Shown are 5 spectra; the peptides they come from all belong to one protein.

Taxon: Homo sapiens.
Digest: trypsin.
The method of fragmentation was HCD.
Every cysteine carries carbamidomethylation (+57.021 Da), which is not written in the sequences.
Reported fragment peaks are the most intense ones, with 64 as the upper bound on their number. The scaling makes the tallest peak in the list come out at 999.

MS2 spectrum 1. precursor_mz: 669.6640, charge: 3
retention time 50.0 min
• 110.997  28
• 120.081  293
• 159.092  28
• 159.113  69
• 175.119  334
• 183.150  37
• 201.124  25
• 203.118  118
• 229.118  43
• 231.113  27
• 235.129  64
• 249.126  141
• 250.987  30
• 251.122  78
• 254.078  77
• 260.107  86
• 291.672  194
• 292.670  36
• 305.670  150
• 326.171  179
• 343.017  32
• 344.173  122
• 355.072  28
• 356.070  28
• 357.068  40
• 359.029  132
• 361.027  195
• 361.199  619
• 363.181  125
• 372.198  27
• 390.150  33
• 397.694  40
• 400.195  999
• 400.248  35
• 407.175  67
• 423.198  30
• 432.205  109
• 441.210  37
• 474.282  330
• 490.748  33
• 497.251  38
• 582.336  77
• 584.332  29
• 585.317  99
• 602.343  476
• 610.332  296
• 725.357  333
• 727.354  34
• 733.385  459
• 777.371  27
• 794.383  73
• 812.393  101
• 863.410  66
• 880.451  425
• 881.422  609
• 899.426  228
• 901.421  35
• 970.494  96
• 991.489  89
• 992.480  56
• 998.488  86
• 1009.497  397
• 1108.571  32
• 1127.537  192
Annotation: 175.119 = y1; 361.199 = y2; 474.282 = y3; 602.343 = y4; 733.385 = y5; 880.451 = y6; 1009.497 = y7; 1108.571 = y8; 400.195 = b3; 497.251 = b4; 249.126 = b4(2+); 610.332 = b5; 305.670 = b5(2+); 725.357 = b6; 363.181 = b6(2+); 812.393 = b7; 899.426 = b8; 998.488 = b9; 1127.537 = b10; 344.173 = y2-17; 584.332 = y4-18; 585.317 = y4-17; 991.489 = y7-18; 992.480 = y7-17; 794.383 = b7-18; 397.694 = b7-18(2+); 881.422 = b8-18; 441.210 = b8-18(2+); 490.748 = b9-18(2+); 372.198 = a3; 582.336 = a5; 970.494 = a9; 201.124 = LD-28 internal; 229.118 = LD internal; 260.107 = MQ internal; 326.171 = PLD internal; 407.175 = FMQ internal; 120.081 = Imm-F; 159.092 = Imm-W
Plausible peptides:
* RENPLDSSVEFMQIWR 0.99

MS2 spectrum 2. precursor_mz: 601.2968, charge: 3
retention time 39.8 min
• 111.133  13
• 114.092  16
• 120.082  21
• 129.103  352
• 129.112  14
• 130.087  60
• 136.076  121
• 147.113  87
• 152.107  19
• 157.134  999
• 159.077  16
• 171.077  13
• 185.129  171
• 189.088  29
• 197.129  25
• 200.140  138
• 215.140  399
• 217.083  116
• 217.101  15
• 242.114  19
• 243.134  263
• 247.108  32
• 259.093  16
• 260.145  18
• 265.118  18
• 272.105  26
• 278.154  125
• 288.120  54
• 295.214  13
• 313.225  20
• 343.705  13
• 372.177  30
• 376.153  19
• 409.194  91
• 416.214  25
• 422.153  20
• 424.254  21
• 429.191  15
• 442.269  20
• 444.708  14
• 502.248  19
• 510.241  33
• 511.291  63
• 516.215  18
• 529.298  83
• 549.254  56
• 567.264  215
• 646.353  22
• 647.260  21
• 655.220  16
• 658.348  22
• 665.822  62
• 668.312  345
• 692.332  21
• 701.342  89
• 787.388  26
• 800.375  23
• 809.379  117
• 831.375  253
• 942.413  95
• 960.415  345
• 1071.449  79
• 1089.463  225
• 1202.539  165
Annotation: 147.113 = y1; 278.154 = y2; 409.194 = y3; 510.241 = y4; 567.264 = y5; 668.312 = y6; 831.375 = y7; 960.415 = y8; 1089.463 = y9; 1202.539 = y10; 665.822 = y11(2+); 701.342 = y12(2+); 809.379 = y14(2+); 185.129 = b2; 129.103 = y1-18; 130.087 = y1-17; 260.145 = y2-18; 247.108 = y4-17(2+); 549.254 = y5-18; 942.413 = y8-18; 1071.449 = y9-18; 692.332 = y12-18(2+); 800.375 = y14-18(2+); 157.134 = a2; 159.077 = TG internal; 189.088 = SE-28 internal; 200.140 = AK internal; 215.140 = LE-28 internal; 217.083 = SE internal; 243.134 = LE internal; 259.093 = EE internal; 265.118 = YT internal; 288.120 = SEA internal; 313.225 = AKL internal; 372.177 = LEE internal; 416.214 = SEAK internal; 442.269 = EAKL internal; 136.076 = Imm-Y
Plausible peptides:
* AISEAKLEEYTGTMMK 0.99

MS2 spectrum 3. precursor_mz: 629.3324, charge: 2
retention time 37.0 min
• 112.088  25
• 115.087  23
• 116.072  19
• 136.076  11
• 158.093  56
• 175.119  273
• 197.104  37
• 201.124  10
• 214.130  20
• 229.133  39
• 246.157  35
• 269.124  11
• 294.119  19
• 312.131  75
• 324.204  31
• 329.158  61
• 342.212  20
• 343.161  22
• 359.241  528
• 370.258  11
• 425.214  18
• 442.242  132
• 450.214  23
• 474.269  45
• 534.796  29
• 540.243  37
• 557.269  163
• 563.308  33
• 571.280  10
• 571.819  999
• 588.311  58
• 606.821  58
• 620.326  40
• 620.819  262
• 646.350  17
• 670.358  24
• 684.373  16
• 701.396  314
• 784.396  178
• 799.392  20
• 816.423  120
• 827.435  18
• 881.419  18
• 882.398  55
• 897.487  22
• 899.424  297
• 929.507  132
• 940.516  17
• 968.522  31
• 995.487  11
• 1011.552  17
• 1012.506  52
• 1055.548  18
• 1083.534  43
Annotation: 175.119 = y1; 246.157 = y2; 359.241 = y3; 474.269 = y4; 588.311 = y5; 701.396 = y6; 816.423 = y7; 929.507 = y8; 571.819 = y10(2+); 329.158 = b3; 442.242 = b4; 557.269 = b5; 670.358 = b6; 784.396 = b7; 899.424 = b8; 450.214 = b8(2+); 1012.506 = b9; 158.093 = y1-17; 229.133 = y2-17; 342.212 = y3-17; 571.280 = y5-17; 684.373 = y6-17; 799.392 = y7-17; 534.796 = y9-17(2+); 563.308 = y10-17(2+); 312.131 = b3-17; 425.214 = b4-17; 540.243 = b5-17; 881.419 = b8-18; 882.398 = b8-17; 995.487 = b9-17; 620.326 = precursor-18(2+); 620.819 = precursor-17(2+); 214.130 = GR internal; 343.161 = DLN internal; 112.088 = Imm-R-17
Plausible peptides:
* DGRLDLNDLAR 0.99

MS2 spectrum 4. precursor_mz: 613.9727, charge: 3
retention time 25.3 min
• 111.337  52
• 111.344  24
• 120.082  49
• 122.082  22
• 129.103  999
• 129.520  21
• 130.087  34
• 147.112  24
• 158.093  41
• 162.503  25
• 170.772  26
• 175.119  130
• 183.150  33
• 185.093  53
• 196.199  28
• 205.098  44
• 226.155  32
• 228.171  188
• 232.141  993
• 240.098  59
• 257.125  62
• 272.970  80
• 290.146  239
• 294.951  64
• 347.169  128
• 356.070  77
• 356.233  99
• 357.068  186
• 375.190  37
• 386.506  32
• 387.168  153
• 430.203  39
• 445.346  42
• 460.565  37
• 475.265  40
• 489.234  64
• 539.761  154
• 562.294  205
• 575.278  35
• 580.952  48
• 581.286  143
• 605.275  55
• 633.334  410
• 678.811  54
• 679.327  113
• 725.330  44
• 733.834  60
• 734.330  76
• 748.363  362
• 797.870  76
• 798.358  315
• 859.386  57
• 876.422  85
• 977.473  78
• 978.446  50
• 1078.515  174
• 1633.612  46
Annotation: 175.119 = y1; 232.141 = y2; 347.169 = y3; 475.265 = y4; 562.294 = y5; 633.334 = y6; 748.363 = y7; 876.422 = y8; 977.473 = y9; 489.234 = y9(2+); 1078.515 = y10; 539.761 = y10(2+); 605.275 = y11(2+); 678.811 = y12(2+); 580.952 = y15(3+); 228.171 = b2; 356.233 = b3; 158.093 = y1-17; 859.386 = y8-17; 430.203 = y8-17(2+); 733.834 = y13-18(2+); 734.330 = y13-17(2+); 797.870 = y14-18(2+); 798.358 = y14-17(2+); 257.125 = QQ internal; 120.082 = Imm-F
Plausible peptides:
* VKQQFMTTQDASKDGR 0.98

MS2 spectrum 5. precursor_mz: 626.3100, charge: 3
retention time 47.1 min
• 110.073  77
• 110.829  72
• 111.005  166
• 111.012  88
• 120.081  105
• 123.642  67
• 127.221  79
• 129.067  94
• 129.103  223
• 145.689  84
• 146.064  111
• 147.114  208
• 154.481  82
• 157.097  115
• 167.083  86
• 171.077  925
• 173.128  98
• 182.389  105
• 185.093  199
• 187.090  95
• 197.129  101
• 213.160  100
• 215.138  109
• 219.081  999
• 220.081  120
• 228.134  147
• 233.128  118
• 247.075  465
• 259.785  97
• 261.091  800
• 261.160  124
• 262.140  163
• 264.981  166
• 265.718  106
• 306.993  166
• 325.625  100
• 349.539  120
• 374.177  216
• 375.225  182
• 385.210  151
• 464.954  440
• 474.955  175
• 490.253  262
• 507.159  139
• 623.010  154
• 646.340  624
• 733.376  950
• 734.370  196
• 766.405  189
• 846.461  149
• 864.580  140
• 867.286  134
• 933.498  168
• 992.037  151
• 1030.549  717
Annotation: 147.114 = y1; 262.140 = y2; 375.225 = y3; 490.253 = y4; 646.340 = y6; 733.376 = y7; 846.461 = y8; 933.498 = y9; 1030.549 = y10; 247.075 = b2; 507.159 = b4; 129.103 = y1-18; 219.081 = a2; 157.097 = GV internal; 167.083 = PS-18 internal; 185.093 = PS internal; 213.160 = LV internal; 228.134 = VQ internal; 261.091 = ME internal; 374.177 = MEL internal; 385.210 = PSIS internal
Plausible peptides:
* DMMELVQPSISGVDLDK 0.99

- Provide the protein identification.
  Secretagogin (SCGN, O76038).

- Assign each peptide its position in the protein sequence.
  VKQQFMTTQDASKDGR (62-77), RENPLDSSVEFMQIWR (100-115), AISEAKLEEYTGTMMK (144-159), DGRLDLNDLAR (166-176), DMMELVQPSISGVDLDK (228-244).

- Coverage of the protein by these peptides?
  76 of the 276 residues, or 28%.